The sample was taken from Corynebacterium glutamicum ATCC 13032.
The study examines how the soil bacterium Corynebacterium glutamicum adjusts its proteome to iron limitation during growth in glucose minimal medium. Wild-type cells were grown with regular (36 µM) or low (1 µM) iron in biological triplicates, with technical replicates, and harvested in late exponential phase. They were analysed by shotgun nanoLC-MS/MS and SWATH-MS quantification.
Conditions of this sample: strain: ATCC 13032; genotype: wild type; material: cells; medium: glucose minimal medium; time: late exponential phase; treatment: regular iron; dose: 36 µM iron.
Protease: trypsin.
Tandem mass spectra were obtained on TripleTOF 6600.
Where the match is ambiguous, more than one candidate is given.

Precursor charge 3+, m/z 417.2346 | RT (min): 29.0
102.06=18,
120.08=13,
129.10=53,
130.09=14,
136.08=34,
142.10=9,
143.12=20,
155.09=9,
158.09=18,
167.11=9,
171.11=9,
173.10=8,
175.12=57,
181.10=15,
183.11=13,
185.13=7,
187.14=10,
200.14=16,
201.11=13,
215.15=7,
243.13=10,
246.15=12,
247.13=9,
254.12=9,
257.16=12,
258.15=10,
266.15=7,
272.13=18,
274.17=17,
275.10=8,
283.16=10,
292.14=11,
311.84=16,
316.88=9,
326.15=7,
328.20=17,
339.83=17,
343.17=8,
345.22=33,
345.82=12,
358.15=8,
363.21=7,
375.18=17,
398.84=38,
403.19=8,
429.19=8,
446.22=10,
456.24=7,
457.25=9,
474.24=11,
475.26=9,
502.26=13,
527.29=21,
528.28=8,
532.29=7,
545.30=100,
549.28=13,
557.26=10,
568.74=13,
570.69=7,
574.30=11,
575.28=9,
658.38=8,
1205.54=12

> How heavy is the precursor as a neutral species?
Taking the proton mass 1.00728 off the m/z and then multiplying by 3 gives 1248.682 Da.

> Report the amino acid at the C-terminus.
Arginine, symbol R.

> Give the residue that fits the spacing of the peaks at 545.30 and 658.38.
The observed gap, 113.08, agrees with the residue mass of leucine or isoleucine (L/I), 113.08.

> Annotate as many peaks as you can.
mz,ion
175.12,y1
345.22,y3
545.30,y5
658.38,y6
200.14,b2
158.09,y1-NH3
257.16,y2-NH3
328.20,y3-NH3
527.29,y5-H2O
528.28,y5-NH3
474.24,b4-NH3
574.30,b5-H2O
575.28,b5-NH3
136.08,imm Y

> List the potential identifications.
AKYQTIEAAVR 0.98

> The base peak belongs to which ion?
The peak at m/z 545.30 belongs to y5, i.e. the last 5 residues (EAAVR), charge 1+.

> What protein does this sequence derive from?
Large ribosomal subunit protein bL25 (rplY, Q8NRV2), residues 2 to 12.

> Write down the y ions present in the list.
y1, y3, y5 and y6.

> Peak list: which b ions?
b2.